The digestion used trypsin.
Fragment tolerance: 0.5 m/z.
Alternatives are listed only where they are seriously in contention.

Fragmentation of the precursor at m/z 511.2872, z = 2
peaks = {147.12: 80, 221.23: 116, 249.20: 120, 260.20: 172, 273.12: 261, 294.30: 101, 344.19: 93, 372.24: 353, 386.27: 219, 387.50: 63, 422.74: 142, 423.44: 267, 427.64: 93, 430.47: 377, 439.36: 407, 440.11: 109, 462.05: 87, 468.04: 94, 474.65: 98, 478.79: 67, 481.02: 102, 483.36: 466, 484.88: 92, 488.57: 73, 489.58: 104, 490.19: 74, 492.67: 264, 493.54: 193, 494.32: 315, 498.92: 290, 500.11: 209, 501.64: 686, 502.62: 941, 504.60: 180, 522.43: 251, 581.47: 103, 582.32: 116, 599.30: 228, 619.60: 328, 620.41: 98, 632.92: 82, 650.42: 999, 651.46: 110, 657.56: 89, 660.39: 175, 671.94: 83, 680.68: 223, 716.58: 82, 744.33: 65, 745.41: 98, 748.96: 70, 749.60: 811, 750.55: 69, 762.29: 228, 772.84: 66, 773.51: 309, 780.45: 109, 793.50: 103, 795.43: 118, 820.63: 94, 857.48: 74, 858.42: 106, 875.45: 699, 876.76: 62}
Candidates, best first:
* SGQVQVYIK - confident, 99%
Elemental formula: C46H76N12O14; Mass error: -0.5 ppm; Share of listed intensity explained: 48%; Backbone bonds with an ion: 8 of 8; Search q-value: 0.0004
Ions assigned: {"y1": 147.12, "y2": 260.20, "y3": 423.44, "y4": 522.43, "y5": 650.42, "y6": 749.60, "y7^2": 439.36, "y8^2": 468.04, "b3": 273.12, "b4": 372.24, "b6": 599.30, "b7": 762.29, "b8": 875.45, "b6-NH3": 582.32, "b7-H2O": 744.33, "b7-NH3": 745.41, "b8-H2O": 857.48, "b8-NH3": 858.42, "p-H2O^2": 502.62, "y5+i": 651.46, "y6+i": 750.55}